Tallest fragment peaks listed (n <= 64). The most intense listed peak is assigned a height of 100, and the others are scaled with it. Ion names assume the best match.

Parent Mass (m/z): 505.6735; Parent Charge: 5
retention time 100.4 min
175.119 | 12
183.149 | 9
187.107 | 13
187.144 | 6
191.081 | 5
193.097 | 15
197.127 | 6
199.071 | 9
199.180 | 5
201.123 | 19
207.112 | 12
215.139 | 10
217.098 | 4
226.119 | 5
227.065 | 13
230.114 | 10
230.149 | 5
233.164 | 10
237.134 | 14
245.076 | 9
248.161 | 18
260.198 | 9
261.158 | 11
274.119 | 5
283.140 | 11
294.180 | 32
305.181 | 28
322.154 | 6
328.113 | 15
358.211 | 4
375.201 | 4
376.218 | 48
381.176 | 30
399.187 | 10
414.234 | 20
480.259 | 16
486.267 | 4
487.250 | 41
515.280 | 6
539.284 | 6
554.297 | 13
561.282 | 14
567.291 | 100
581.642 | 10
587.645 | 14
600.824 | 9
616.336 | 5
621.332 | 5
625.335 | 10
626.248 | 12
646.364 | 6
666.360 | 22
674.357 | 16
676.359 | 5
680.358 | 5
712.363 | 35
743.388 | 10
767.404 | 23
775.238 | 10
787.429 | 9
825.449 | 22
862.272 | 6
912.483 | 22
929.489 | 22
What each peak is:
- 248.16: y2 +TK
- 305.18: y3 +G
- 376.22: y4 +A
- 414.23: b4
- 515.28: b5 +T
- 743.39: b7 +LD
- 600.82: b11++
- 587.65: b16+++
- 625.34: b17+++ +I
- 674.36: b18+++ +F
- 230.15: y2-H2O
- 358.21: y4-H2O
- 486.27: y5-H2O
- 487.25: y5-NH3
- 283.14: b3-H2O
- 230.11: int. AGT
Leading candidate: GDKITLDTDKLPPHTQIFQAGTK 0.90
Modified residues: none
Chemical formula: C112H182N30O36
Intensity explained: 28%
Cleavages seen: 10 of 22
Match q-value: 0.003
Taxon: Saccharomyces cerevisiae
Order taken from the database: G1-I4, L6-D7, T8-L11, P12-Q16, T22-K23

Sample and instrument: Biological source: Saccharomyces cerevisiae. Sample conditions: material: whole cell lysate, affinity pulldown eluate; medium: YPD; time: mid-exponential phase. Digestion enzyme: trypsin. Spectra from Q Exactive.